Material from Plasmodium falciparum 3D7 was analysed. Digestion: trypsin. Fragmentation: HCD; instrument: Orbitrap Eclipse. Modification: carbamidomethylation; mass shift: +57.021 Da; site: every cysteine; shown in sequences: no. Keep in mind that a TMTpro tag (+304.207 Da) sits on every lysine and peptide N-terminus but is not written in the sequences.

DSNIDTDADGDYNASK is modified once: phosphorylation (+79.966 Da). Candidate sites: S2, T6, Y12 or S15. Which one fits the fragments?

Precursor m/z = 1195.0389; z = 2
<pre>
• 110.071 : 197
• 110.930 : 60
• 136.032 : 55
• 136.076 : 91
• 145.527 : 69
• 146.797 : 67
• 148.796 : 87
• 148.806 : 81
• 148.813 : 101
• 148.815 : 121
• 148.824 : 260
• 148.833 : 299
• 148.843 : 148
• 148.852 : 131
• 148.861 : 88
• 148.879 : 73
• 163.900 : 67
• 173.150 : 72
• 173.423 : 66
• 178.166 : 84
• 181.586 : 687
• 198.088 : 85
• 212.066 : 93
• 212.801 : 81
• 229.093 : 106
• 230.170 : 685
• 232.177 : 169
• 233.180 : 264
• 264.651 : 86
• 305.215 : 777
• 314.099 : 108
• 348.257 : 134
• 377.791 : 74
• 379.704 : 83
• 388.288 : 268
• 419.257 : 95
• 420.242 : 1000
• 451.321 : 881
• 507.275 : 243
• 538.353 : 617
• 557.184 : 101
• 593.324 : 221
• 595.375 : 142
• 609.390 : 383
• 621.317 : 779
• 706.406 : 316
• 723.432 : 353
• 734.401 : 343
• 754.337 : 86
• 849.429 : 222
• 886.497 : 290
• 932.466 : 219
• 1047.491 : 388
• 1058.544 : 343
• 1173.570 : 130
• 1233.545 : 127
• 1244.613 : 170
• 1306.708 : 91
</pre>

The modification resides on T6; written in full, DSNIDT(+79.97)DADGDYNASK. It is T6, and not S2, that fits b2 at 507.275, b3 at 621.317 and b4 at 734.401. Take y5 at 886.497, y7 at 1058.544 and y9 at 1244.613: this evidence fits T6 and not Y12. T6 accounts for y2 at 538.353, y3 at 609.390 and y4 at 723.432, which S15 cannot do.

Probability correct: 99%
Assigned peaks: 420.242: b1 | 451.321: y1 | 621.317: b3 | 305.215: tag ion | 538.353: y2 | 1047.491: b7-H3PO4 | 609.390: y3 | 723.432: y4 | 734.401: b4 | 1058.544: y7 | 706.406: y4-NH3 | 886.497: y5 | 507.275: b2 | 849.429: b5 | 593.324: a3 | 932.466: b6-H3PO4 | 1244.613: y9 | 1173.570: y8 | 136.076: imm(Y)